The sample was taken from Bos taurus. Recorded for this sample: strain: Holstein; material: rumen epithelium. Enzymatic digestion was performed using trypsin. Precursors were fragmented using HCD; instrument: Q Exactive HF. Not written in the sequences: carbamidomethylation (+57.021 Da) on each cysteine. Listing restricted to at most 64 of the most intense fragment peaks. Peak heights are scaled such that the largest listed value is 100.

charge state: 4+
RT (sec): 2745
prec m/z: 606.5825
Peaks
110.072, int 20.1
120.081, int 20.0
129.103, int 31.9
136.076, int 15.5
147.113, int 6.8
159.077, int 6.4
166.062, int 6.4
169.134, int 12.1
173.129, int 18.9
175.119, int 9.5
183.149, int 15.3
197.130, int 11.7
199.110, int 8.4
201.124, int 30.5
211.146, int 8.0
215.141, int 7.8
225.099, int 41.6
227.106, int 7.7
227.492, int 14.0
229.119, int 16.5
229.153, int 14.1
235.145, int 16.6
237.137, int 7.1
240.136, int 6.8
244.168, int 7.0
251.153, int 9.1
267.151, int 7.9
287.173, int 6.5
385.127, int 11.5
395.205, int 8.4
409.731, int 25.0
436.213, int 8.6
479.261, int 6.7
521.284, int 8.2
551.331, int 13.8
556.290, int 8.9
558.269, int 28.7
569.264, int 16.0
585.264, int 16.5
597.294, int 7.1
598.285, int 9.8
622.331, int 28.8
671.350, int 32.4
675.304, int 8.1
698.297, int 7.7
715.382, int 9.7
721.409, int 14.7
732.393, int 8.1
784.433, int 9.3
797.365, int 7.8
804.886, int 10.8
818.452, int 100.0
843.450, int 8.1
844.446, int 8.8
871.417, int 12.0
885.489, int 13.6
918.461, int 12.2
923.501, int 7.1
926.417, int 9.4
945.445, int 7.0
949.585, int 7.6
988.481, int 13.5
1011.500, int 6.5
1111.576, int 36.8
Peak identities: imm. H at 110.072, imm. Y at 136.076, y1 at 175.119, a2 at 201.124, b2 at 229.119, b4²⁺ at 240.136, y3 at 395.205, b4 at 479.261, y18⁴⁺ at 521.284, y9²⁺ at 556.290, y4 at 558.269, y5 at 671.350, b6 at 715.382, y19³⁺ at 732.393, y6 at 784.433, y7 at 885.489, y16²⁺ at 923.501, y9 at 1111.576
Sequence: VELHVHLDGAIKPETILYYGR
Certainty: 0.99
Mods: none
Explained intensity: 30%
Cleavages seen: 12 of 20
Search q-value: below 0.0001
From protein: Adenosine deaminase (ADA, P56658)
Taxon: Bos taurus
Residues the ladder does not order: V1-E2, L7-K12, P13-E14, Y19-G20